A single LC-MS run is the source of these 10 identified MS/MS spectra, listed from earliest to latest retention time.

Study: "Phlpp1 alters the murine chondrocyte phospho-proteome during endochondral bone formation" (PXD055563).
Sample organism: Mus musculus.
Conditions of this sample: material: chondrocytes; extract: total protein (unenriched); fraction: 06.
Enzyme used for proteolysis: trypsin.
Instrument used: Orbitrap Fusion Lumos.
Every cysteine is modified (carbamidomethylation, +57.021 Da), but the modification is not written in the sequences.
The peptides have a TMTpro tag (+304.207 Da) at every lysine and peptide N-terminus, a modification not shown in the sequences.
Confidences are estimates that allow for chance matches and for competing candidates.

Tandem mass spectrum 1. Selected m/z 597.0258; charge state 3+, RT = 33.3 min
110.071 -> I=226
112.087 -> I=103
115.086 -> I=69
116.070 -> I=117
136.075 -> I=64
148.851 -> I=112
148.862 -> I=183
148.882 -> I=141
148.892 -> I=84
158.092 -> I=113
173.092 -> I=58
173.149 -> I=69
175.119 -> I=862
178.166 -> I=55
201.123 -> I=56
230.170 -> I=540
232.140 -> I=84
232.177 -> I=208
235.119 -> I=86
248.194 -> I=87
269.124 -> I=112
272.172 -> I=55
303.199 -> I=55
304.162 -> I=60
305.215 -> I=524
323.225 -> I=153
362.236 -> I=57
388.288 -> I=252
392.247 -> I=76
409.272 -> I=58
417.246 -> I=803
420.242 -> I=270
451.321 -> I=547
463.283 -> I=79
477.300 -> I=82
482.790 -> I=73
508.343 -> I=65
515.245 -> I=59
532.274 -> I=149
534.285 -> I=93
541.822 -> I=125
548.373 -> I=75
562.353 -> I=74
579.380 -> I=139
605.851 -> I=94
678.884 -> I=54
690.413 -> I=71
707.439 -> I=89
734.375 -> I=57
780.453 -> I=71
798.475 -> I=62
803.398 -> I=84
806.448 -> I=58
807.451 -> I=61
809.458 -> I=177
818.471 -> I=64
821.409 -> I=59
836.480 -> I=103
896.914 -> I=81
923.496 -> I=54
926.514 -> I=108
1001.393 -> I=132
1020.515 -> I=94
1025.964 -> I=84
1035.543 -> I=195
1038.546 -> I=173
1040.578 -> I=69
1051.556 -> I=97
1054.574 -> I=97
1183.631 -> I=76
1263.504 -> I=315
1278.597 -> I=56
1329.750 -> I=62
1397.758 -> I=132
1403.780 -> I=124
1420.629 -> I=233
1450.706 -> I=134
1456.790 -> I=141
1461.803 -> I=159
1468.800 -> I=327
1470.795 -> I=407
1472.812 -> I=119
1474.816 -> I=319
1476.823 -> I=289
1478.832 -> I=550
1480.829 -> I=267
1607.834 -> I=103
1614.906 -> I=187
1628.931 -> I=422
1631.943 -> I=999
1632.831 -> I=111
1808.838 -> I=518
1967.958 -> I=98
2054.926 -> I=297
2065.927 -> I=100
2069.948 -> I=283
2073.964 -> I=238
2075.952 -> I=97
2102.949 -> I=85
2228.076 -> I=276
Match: SKEEQQK
Est. probability: 90%
Runners-up: none
Explained peaks: y(1) = 451.321; y(2) = 579.380; y(3) = 707.439; y(4) = 836.480; b(1) = 392.247; b(3)++ = 477.300; b(4)++ = 541.822; b(5)++ = 605.851; y(2)-NH3 = 562.353; y(3)-NH3 = 690.413; y(4)-H2O = 818.471; whole tag = 305.215
Looks chimeric with: DNQDREENDKDLER (4+, m/z 596.80): y(1) = 175.119; y(2) = 304.162; y(3) = 417.246; y(4) = 532.274; b(2) = 534.285; b(9) = 1420.629; y(10) = 1607.834; b(11) = 1967.958

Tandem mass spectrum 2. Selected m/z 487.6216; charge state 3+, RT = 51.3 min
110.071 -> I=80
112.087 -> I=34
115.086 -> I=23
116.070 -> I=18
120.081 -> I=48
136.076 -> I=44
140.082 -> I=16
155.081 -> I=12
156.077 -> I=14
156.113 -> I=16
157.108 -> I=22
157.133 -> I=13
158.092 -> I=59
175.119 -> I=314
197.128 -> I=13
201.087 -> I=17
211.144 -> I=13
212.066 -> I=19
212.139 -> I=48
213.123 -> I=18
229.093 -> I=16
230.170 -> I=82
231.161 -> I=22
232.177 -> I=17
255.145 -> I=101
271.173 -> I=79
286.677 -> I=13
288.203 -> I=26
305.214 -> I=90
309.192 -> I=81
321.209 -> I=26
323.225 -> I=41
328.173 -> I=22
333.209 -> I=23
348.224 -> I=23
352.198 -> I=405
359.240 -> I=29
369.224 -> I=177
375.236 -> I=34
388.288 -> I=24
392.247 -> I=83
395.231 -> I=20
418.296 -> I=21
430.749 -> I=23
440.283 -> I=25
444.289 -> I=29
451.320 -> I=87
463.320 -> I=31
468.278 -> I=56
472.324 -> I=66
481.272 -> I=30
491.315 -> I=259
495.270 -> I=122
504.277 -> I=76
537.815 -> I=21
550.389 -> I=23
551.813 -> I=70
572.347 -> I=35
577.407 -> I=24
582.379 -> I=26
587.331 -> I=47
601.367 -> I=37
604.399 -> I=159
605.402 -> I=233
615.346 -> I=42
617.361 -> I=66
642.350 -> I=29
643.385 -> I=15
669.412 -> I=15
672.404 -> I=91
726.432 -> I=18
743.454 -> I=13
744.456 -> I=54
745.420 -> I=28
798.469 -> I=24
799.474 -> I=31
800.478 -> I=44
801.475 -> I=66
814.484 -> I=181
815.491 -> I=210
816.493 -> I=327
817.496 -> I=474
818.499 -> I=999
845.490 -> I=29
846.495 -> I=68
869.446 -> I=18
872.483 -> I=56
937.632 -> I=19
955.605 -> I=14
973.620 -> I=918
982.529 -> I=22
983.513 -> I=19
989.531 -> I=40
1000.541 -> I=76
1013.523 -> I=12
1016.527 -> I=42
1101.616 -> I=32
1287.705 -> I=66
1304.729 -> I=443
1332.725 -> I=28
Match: RQAEAELALR
Est. probability: 99%
Runners-up: none
Explained peaks: y(1) = 175.119; y(2) = 288.203; y(3) = 359.240; y(4) = 472.324; y(5) = 601.367; y(6) = 672.404; y(8) = 872.483; y(9) = 1000.541; b(1)++ = 231.161; b(4)++ = 395.231; b(5)++ = 430.749; b(6) = 989.531; b(6)++ = 495.270; b(7)++ = 551.813; b(8)++ = 587.331; y(1)-H2O = 157.108; y(1)-NH3 = 158.092; y(2)-NH3 = 271.173; y(9)-H2O = 982.529; y(9)-NH3 = 983.513; b(2)-NH3 = 572.347; b(2)-NH3++ = 286.677; b(3)-NH3 = 643.385; immonium R-NH3 = 112.087; whole tag = 305.214

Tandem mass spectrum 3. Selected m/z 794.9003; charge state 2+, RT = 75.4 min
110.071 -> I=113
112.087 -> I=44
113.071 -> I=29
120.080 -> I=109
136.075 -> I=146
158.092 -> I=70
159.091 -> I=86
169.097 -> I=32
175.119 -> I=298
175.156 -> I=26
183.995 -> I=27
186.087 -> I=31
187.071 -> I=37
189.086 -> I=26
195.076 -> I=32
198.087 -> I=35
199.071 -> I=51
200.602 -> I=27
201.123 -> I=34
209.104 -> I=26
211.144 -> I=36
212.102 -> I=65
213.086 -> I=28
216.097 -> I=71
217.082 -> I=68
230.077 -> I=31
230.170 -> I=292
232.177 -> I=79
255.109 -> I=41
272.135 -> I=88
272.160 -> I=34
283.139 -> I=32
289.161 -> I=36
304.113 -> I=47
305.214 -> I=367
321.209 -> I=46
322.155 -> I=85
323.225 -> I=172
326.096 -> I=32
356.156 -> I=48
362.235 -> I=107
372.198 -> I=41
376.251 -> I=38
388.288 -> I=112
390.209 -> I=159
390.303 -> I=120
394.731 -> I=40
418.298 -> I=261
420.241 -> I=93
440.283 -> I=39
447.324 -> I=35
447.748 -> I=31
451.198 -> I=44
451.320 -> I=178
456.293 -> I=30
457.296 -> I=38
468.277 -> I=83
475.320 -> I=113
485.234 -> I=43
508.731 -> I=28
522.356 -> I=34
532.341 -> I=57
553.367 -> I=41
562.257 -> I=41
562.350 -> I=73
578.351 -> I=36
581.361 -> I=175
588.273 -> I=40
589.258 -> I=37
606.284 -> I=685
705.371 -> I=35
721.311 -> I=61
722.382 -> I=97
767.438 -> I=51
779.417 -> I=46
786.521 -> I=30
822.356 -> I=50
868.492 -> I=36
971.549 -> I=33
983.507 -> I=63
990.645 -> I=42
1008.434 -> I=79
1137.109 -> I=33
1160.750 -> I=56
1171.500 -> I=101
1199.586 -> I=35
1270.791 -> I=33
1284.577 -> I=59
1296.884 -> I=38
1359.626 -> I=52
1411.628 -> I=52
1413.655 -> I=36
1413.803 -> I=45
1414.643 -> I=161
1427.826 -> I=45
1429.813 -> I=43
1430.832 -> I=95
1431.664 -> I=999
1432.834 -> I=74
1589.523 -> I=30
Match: LYWTDSETNR
Est. probability: 99%
Runners-up: none
Explained peaks: y(1) = 175.119; y(2) = 289.161; y(3) = 390.209; y(5) = 606.284; y(6) = 721.311; y(7) = 822.356; y(8) = 1008.434; y(9) = 1171.500; b(1) = 418.298; b(2) = 581.361; b(3) = 767.438; b(4) = 868.492; b(5) = 983.507; b(7) = 1199.586; y(1)-NH3 = 158.092; y(2)-NH3 = 272.135; y(3)-H2O = 372.198; y(5)-H2O = 588.273; y(5)-NH3 = 589.258; a(1) = 390.303; a(2) = 553.367; internal-TDS = 304.113; internal-YWT = 451.198; immonium R-NH3 = 112.087; immonium Y = 136.075; immonium W = 159.091; whole tag = 305.214

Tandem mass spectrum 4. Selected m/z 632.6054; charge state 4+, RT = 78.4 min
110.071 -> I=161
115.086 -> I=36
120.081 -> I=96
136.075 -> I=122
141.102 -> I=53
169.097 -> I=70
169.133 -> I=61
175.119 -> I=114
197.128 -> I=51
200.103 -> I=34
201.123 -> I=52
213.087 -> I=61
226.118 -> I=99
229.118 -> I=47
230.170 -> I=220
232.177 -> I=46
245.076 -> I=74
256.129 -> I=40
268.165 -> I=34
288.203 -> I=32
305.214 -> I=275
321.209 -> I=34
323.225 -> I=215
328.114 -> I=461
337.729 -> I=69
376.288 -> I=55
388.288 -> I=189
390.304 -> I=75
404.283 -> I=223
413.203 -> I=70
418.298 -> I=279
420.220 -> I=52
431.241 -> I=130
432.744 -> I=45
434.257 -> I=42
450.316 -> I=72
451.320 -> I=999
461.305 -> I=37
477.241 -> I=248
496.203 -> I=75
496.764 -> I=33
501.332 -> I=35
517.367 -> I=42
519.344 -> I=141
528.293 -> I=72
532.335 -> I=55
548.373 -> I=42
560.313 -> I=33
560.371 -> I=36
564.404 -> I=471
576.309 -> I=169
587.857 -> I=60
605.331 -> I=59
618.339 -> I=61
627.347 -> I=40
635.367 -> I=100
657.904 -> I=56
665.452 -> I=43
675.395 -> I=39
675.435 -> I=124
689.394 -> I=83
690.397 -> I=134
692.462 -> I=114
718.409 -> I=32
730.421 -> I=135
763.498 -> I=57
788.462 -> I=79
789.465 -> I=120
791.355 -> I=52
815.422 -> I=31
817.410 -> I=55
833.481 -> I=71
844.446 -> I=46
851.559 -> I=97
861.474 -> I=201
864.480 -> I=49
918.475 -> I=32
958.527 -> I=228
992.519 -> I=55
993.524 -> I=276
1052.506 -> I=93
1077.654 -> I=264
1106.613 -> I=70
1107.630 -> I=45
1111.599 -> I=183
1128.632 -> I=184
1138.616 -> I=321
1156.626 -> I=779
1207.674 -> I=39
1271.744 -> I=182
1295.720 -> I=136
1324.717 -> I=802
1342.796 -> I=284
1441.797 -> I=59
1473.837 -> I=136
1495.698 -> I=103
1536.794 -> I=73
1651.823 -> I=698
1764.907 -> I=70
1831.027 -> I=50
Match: REEAAPPTPAPDDLAQLK
Est. probability: 99%
Runners-up: none
Explained peaks: y(1) = 451.320; y(2) = 564.404; y(3) = 692.462; y(4) = 763.498; b(5) = 861.474; b(5)++ = 431.241; b(6) = 958.527; b(7)++ = 528.293; b(8) = 1156.626; b(9)++ = 627.347; b(10) = 1324.717; b(12) = 1536.794; b(13) = 1651.823; b(14) = 1764.907; b(15)++ = 918.475; y(3)-NH3 = 675.435; b(5)-NH3 = 844.446; b(8)-H2O = 1138.616; b(9)-H2O++ = 618.339; b(13)-H2O++ = 817.410; a(5) = 833.481; a(8) = 1128.632; internal-AP-CO = 141.102; internal-AP = 169.097; internal-AQ = 200.103; internal-DL-CO = 201.123; internal-PD = 213.087; internal-DL = 229.118; internal-PDD = 328.114; internal-PAPDD = 496.203; whole tag = 305.214

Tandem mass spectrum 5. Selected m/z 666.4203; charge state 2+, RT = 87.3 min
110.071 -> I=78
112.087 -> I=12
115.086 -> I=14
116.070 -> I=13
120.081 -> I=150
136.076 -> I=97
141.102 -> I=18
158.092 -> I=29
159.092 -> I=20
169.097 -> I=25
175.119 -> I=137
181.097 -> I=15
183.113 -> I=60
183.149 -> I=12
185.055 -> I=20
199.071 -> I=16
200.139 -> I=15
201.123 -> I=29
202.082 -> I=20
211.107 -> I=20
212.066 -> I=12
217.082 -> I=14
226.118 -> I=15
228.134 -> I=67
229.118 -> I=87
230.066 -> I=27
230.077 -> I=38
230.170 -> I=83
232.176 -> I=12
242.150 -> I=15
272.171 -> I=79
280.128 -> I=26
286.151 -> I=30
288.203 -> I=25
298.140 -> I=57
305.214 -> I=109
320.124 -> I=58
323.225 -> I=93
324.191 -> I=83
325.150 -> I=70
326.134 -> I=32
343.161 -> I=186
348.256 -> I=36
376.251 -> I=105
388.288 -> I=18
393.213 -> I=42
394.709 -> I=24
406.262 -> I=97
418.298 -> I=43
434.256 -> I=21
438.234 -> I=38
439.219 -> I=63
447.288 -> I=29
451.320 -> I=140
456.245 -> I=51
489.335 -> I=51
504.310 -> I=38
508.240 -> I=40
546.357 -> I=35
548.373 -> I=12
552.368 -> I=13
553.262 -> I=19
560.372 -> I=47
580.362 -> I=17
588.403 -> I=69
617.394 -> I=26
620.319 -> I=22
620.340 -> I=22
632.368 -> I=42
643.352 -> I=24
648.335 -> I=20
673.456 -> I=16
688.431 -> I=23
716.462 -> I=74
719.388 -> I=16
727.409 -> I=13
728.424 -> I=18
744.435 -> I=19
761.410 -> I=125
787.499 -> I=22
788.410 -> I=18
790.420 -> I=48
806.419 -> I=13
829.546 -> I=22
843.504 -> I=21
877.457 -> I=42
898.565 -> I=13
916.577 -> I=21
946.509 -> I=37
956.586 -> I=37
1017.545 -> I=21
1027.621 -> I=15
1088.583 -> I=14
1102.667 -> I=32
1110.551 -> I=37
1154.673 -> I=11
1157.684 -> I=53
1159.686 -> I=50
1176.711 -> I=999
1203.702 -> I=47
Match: ALVQLSLQR
Est. probability: 90%
Runners-up: none
Explained peaks: y(1) = 175.119; y(6) = 744.435; y(7) = 843.504; y(8) = 956.586; b(1) = 376.251; b(2) = 489.335; b(3) = 588.403; b(4) = 716.462; b(5) = 829.546; b(6) = 916.577; y(1)-NH3 = 158.092; y(2)-NH3 = 286.151; y(6)-NH3 = 727.409; b(6)-H2O = 898.565; a(1) = 348.256; immonium R-NH3 = 112.087; whole tag = 305.214

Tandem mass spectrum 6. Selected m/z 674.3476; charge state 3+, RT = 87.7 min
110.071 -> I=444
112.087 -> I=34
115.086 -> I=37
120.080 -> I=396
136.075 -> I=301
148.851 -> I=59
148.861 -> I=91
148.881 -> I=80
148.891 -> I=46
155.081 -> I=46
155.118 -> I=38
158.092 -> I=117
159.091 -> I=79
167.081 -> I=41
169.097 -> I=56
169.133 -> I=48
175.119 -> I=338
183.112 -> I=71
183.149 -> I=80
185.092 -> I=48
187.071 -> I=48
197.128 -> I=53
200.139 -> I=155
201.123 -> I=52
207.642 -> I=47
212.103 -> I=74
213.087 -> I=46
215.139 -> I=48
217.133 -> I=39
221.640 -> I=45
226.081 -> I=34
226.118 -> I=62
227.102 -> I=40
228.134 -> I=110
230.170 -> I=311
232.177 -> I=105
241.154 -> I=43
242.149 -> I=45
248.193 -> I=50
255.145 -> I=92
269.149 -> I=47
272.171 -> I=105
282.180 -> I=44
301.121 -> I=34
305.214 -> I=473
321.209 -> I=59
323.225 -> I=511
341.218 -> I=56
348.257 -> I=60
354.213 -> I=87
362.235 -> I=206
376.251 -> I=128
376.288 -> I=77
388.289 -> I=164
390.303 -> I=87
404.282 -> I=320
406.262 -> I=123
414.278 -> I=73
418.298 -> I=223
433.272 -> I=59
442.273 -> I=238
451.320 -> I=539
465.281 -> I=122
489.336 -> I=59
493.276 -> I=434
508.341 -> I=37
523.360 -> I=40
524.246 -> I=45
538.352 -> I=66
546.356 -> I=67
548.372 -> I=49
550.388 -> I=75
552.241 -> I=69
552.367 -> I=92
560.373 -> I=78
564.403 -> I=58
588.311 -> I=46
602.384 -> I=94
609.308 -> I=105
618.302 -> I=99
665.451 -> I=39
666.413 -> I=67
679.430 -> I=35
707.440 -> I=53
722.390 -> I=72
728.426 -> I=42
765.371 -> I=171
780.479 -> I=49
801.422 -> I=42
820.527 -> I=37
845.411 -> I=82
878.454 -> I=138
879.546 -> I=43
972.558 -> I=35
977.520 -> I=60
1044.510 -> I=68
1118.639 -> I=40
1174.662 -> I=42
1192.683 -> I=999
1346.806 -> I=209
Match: GMPPGGGGEVLFSCPVR
Est. probability: 95%
Runners-up: none
Explained peaks: y(1) = 175.119; y(5) = 618.302; y(6) = 765.371; y(7) = 878.454; y(8) = 977.520; b(1) = 362.235; b(2) = 493.276; b(6) = 801.422; b(9) = 1044.510; y(1)-NH3 = 158.092; y(3)-NH3 = 354.213; a(2) = 465.281; immonium R-NH3 = 112.087; immonium F = 120.080; whole tag = 305.214

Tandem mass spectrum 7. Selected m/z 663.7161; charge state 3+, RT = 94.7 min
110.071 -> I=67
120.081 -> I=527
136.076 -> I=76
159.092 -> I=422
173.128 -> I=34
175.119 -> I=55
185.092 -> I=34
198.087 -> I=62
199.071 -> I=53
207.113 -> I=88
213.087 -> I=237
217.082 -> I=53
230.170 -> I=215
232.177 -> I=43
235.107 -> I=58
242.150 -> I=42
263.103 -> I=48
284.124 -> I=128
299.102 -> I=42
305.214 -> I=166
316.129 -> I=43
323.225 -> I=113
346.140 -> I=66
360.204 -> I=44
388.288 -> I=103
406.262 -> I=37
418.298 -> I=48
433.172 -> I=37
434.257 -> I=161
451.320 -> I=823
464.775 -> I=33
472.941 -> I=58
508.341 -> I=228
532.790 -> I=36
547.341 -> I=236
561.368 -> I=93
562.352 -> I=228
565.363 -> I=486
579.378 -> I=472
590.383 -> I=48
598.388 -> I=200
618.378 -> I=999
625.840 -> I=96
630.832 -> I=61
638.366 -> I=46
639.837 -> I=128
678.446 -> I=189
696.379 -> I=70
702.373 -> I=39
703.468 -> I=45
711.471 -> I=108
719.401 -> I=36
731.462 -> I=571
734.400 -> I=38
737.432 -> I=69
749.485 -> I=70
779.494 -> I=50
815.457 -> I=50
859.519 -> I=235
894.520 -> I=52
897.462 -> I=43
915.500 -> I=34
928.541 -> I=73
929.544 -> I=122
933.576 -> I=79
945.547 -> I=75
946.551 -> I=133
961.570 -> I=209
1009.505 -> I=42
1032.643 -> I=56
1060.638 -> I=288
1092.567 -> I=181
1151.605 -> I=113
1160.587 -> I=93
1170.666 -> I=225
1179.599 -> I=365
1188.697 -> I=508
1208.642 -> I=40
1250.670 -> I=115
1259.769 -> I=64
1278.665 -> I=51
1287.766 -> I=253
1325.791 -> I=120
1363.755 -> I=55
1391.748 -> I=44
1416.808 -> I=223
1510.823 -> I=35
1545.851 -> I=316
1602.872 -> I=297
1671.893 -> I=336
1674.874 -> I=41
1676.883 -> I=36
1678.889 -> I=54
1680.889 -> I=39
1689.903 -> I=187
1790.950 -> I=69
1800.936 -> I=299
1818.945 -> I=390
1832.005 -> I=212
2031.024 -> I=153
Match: REEIMESVLFK
Est. probability: 99%
Runners-up: none
Explained peaks: y(1) = 451.320; y(2) = 598.388; y(3) = 711.471; b(3) = 719.401; b(3)++ = 360.204; b(6) = 1092.567; b(7) = 1179.599; b(8) = 1278.665; b(8)++ = 639.837; b(9) = 1391.748; b(9)++ = 696.379; y(10)-H2O = 1510.823; b(3)-NH3 = 702.373; b(4)-NH3 = 815.457; b(8)-H2O++ = 630.832; a(7) = 1151.605; a(8) = 1250.670; a(9) = 1363.755; immonium F = 120.081; whole tag = 305.214

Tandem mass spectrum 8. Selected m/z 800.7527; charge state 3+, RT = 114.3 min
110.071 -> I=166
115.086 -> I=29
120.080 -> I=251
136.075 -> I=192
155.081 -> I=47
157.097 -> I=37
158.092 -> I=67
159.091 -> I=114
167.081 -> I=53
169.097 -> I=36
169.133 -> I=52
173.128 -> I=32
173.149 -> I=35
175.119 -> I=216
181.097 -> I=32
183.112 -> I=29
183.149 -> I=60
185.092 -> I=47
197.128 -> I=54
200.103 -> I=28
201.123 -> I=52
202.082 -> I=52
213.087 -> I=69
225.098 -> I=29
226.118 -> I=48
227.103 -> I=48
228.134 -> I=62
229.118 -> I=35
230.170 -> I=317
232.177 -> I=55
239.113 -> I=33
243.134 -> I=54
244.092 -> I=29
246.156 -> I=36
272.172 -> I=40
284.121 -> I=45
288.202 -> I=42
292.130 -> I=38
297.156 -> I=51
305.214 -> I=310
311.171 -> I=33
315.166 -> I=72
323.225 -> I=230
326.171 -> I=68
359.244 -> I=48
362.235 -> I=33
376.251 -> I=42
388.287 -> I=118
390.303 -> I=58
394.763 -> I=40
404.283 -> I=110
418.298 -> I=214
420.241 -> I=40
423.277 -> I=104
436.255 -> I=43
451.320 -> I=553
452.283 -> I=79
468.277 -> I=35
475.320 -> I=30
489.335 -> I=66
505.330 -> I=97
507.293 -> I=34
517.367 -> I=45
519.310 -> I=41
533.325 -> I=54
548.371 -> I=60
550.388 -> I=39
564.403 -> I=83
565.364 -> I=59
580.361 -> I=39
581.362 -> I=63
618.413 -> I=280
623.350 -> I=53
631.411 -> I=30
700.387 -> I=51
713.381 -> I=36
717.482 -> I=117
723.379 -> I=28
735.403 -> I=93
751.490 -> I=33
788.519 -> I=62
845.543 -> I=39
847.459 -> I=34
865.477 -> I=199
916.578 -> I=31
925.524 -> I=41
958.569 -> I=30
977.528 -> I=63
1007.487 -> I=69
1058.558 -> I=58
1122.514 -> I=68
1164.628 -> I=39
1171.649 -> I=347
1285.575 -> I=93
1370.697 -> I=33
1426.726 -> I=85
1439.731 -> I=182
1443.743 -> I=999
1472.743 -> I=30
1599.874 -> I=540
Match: SLLVAGAAQYDCFFQHLR
Est. probability: 95%
Runners-up: none
Explained peaks: y(1) = 175.119; y(2) = 288.202; y(5) = 700.387; y(6) = 847.459; y(7) = 1007.487; y(8) = 1122.514; y(9) = 1285.575; b(2) = 505.330; b(3) = 618.413; b(4) = 717.482; b(5) = 788.519; b(6) = 845.543; b(7) = 916.578; y(1)-NH3 = 158.092; immonium H = 110.071; immonium F = 120.080; immonium Y = 136.075; whole tag = 305.214

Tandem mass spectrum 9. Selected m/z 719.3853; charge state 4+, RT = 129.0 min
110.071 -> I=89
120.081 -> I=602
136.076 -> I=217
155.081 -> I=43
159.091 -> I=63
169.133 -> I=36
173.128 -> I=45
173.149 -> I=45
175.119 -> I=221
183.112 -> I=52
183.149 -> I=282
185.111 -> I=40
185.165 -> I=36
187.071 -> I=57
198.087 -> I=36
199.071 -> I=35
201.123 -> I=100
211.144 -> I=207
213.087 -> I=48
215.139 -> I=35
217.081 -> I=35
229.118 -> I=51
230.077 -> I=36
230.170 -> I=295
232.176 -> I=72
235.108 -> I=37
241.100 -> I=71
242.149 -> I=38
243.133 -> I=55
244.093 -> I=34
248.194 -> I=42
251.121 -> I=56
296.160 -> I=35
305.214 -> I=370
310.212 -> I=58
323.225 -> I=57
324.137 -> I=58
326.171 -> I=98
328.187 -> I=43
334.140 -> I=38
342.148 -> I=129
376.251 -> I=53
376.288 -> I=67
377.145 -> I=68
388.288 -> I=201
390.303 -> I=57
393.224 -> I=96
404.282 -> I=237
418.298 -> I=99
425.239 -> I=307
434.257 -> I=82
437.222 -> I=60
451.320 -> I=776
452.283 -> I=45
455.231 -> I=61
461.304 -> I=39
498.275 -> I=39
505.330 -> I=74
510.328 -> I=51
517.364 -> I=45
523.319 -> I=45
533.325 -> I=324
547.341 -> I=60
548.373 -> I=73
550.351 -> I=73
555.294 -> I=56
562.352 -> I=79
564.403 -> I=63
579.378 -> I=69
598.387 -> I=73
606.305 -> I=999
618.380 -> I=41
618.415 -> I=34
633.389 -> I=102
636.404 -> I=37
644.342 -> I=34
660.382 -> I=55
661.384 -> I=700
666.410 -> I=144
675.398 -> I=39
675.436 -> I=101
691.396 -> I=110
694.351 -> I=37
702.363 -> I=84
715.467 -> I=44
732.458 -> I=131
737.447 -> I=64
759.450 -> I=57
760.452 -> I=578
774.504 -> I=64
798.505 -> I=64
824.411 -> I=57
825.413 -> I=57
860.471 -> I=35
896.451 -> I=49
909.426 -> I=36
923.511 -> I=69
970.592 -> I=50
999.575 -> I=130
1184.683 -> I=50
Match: VEQVPIVDIMFNDFGEASQK
Est. probability: 99%
Runners-up: none
Explained peaks: y(1) = 451.320; y(2) = 579.378; y(3) = 666.410; y(4) = 737.447; y(6) = 923.511; b(1) = 404.282; b(2) = 533.325; b(3) = 661.384; b(4) = 760.452; b(6) = 970.592; b(8) = 1184.683; y(2)-NH3 = 562.352; y(5)-NH3++ = 425.239; a(1) = 376.288; a(2) = 505.330; a(3) = 633.389; a(4) = 732.458; internal-VPI = 310.212; internal-IVD = 328.187; internal-FGE = 334.140; internal-FND = 377.145; immonium F = 120.081; whole tag = 305.214

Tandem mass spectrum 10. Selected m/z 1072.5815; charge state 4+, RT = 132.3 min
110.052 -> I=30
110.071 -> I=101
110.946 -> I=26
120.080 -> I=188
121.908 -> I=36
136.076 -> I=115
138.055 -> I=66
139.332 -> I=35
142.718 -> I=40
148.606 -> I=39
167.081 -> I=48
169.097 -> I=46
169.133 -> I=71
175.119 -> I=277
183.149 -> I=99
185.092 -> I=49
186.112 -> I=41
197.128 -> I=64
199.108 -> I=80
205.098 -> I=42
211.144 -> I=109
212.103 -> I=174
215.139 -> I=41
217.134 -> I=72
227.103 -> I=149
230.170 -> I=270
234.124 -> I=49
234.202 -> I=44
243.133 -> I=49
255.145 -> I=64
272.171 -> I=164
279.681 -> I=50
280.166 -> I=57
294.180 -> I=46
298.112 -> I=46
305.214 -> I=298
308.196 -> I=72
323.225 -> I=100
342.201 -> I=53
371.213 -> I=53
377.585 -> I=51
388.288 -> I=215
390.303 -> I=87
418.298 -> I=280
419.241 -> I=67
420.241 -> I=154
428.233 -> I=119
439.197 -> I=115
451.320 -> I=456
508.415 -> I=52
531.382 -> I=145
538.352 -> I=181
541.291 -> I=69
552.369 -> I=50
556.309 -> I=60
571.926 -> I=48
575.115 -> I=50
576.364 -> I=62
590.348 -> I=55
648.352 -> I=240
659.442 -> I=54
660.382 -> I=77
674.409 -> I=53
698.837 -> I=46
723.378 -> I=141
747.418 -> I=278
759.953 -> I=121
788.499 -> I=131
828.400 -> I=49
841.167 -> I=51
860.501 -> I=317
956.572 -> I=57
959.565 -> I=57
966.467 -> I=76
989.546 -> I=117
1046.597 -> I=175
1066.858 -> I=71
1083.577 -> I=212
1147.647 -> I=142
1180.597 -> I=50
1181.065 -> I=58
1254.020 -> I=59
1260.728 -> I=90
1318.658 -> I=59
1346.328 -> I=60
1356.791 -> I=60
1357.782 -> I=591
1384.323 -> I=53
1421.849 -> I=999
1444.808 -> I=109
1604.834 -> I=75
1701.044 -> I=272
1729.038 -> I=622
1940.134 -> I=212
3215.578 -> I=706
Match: DLDVLEKPPIPNPFPELCCSPLTSVLSAGLFPR
Est. probability: 99%
Runners-up: none
Explained peaks: y(1) = 175.119; y(2) = 272.171; y(3) = 419.241; y(6) = 660.382; y(9) = 959.565; y(10) = 1046.597; y(11) = 1147.647; y(12) = 1260.728; y(13) = 1357.782; y(14) = 1444.808; y(15) = 1604.834; b(1) = 420.241; b(3) = 648.352; b(4) = 747.418; b(5) = 860.501; b(6) = 989.546; b(7) = 1421.849; b(8)++ = 759.953; b(10) = 1729.038; b(12) = 1940.134; y(2)-NH3 = 255.145; a(10) = 1701.044; internal-SP-H2O = 167.081; internal-PI-CO = 183.149; internal-SP = 185.092; internal-LT-H2O = 197.128; internal-PE-CO = 199.108; internal-PI = 211.144; internal-PN = 212.103; internal-LT = 215.139; internal-PE = 227.103; internal-LE = 243.133; internal-PPI = 308.196; internal-VLE = 342.201; immonium F = 120.080; whole tag = 305.214